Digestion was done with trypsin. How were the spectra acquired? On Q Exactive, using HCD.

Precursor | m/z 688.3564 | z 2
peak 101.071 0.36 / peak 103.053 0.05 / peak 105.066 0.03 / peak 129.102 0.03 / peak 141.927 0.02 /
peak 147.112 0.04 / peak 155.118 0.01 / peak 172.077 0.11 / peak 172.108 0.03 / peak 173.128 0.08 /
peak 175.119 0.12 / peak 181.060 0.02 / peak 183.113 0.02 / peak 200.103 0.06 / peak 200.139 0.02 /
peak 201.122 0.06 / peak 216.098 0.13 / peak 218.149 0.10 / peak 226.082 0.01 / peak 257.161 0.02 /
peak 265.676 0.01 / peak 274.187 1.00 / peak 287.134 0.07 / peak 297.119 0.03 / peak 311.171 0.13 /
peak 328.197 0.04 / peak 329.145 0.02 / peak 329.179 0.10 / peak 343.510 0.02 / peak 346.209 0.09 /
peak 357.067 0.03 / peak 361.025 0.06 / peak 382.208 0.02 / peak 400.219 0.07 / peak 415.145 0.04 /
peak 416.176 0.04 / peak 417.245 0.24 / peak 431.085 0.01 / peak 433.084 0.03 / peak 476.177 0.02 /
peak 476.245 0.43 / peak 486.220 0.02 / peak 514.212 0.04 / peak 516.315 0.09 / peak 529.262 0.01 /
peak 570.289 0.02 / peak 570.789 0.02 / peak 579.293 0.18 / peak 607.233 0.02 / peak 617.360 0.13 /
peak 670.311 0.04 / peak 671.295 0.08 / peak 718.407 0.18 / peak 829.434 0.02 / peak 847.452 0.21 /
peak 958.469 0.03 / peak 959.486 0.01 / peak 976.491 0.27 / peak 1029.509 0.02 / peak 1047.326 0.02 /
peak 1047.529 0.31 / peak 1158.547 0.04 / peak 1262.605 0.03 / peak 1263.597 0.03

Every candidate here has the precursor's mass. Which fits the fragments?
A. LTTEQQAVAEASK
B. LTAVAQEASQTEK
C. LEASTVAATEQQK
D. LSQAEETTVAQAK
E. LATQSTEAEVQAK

The answer is D.

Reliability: 99%
Peak labels: y1 (147.11); y2 (218.15); y3 (346.21); y4 (417.25); y5 (516.32); y6 (617.36); y7 (718.41); y8 (847.45); y9 (976.49); y10 (1047.53); y12 (1262.61); b2 (201.12); b3 (329.18); b4 (400.22); b5 (529.26); b11 (1158.55); y1-H2O (129.10); y2-H2O (200.14); y3-H2O (328.20); y8-H2O (829.43); y9-H2O (958.47); y10-H2O (1029.51); y11-H2O++ (579.29); b2-H2O (183.11); b3-H2O (311.17); b4-H2O (382.21); a2 (173.13); internal QA-CO (172.11); internal QA (200.10); internal SQ (216.10); internal SQA (287.13); internal QAE (329.15); internal SQAE (416.18); immonium Q (101.07)